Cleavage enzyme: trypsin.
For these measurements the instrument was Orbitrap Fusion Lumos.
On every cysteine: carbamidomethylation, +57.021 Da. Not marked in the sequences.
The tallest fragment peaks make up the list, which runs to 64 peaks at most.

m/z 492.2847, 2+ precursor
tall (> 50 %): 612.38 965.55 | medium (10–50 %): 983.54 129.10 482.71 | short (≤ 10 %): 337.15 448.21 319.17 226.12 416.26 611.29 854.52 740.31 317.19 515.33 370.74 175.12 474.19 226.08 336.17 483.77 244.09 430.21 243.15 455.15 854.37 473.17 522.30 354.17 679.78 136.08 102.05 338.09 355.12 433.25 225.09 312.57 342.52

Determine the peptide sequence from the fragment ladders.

The precursor m/z of 492.2847 at charge 2+ translates to a neutral mass of 982.555 Da.

y series (read from the C-terminus; start 19.018, water plus a proton):
y1 175.12: +156.10 = R
y3 317.19: +142.07 = perhaps A + A
y4 416.26: +99.07 = V
y5 515.33: +99.07 = V
y6 612.38: +97.05 = P
y8 854.52: +242.14 = a gap (could be E + L/I, or K + N, in either order)
Taking the last y ion from MH+ leaves 129.04 = E

Putting the steps together: E<242.14>PVV<142.07>R. This is not a full sequence.

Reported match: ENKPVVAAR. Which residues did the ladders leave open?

Gap 242.14 -> NK (242.138)
Gap 142.07 -> AA (142.074)
The whole peptide comes to 982.556 Da, against 982.555 measured.

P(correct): 0.99
Marked peaks:
m/z 612.38: y6
m/z 226.12: b4-H2O^2+
m/z 416.26: y4
m/z 854.52: y8
m/z 317.19: y3
m/z 515.33: y5
m/z 370.74: y7^2+
m/z 175.12: y1
m/z 483.77: p-NH3^2+
m/z 244.09: b2
m/z 243.15: internal NK
m/z 354.17: b3-H2O
m/z 102.05: a1